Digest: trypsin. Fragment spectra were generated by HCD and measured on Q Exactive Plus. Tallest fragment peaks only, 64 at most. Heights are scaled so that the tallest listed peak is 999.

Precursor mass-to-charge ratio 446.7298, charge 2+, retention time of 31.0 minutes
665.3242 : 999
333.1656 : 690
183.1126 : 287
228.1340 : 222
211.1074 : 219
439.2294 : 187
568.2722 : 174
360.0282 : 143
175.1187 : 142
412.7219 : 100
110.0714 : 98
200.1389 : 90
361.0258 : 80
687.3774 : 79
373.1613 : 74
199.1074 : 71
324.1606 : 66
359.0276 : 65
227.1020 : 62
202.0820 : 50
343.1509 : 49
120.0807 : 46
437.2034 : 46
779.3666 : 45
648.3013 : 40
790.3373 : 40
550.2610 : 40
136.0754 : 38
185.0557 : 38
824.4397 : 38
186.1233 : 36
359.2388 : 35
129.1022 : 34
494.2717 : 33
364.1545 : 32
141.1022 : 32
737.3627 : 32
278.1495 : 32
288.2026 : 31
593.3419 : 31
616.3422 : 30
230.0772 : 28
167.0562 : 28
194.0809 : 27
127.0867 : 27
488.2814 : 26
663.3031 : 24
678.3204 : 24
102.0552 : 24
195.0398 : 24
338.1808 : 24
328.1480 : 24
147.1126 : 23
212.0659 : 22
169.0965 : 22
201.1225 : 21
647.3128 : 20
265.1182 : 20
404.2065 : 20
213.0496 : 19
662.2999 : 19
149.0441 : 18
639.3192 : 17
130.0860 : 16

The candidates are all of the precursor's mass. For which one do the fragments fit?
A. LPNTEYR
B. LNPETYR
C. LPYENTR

Answer: B (LNPETYR). Matched fragment ions of the b and y series: 4 for A, 8 for B and 2 for C.

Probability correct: 0.99
Fragment ions: 102.0552 -> E immonium, 136.0754 -> Y immonium, 175.1187 -> y1+, 199.1074 -> int(PE-CO), 200.1389 -> a2+, 211.1074 -> b2-NH3+, 227.1020 -> int(PE), 228.1340 -> b2+, 265.1182 -> int(TY), 324.1606 -> y5-H2O++, 328.1480 -> int(PET), 333.1656 -> y5++, 338.1808 -> y2+, 437.2034 -> b4-NH3+, 439.2294 -> y3+, 550.2610 -> y4-H2O+, 568.2722 -> y4+, 647.3128 -> y5-H2O+, 648.3013 -> y5-NH3+, 665.3242 -> y5+, 779.3666 -> y6+